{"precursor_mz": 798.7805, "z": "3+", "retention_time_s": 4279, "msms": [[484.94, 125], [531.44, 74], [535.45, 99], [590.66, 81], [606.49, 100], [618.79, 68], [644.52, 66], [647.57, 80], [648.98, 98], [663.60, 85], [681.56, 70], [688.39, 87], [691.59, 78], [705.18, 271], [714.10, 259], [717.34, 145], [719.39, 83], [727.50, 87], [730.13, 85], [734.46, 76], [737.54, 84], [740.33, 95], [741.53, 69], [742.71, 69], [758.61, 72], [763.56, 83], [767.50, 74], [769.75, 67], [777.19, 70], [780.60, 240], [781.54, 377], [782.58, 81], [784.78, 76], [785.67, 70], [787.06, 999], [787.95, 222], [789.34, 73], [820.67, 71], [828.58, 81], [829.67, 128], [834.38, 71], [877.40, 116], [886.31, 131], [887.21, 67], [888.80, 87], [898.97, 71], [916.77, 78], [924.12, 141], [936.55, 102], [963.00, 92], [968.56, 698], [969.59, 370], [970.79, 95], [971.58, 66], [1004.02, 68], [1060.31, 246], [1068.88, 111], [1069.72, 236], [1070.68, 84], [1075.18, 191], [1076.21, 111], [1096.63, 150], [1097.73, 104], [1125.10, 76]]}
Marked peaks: 531.44 y(5) | 644.52 y(6) | 758.61 y(7) | 968.56 y(9) | 484.94 y(9) 2+ | 1069.72 y(10) | 535.45 y(10) 2+ | 730.13 y(14) 2+ | 829.67 y(16) 2+ | 886.31 y(17) 2+ | 737.54 b(7) | 936.55 b(9) | 663.60 b(13) 2+ | 714.10 b(14) 2+ | 719.39 b(7)-H2O | 969.59 y(9) M+1 | 1070.68 y(10) M+1
Assignment: EKPIGVIAQFGGQTPLNIAAELK (prob. 99%)
Mods: none
Formula: C109H180N28O32
Intensity explained: 32%
Bonds covered: 8 of 22
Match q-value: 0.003
Order not fixed by the main ion series: E1-V6, A8-Q9, F10-Q13, P15-L16, A19-K23

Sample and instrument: Sample conditions: run type: fraction series; organism: Methanosaeta and Candidatus Velamenicoccus archaeovorus (enrichment culture); material: cells; medium: methanogenic medium with limonene as carbon source; extract: 10 000 S pellet (10kS cells); fraction: gel slice 01. Proteins were digested with trypsin. The instrument in this experiment was LTQ Orbitrap Velos; ions were fragmented by CID. Low-resolution MS/MS; allow 0.5 m/z on fragment masses.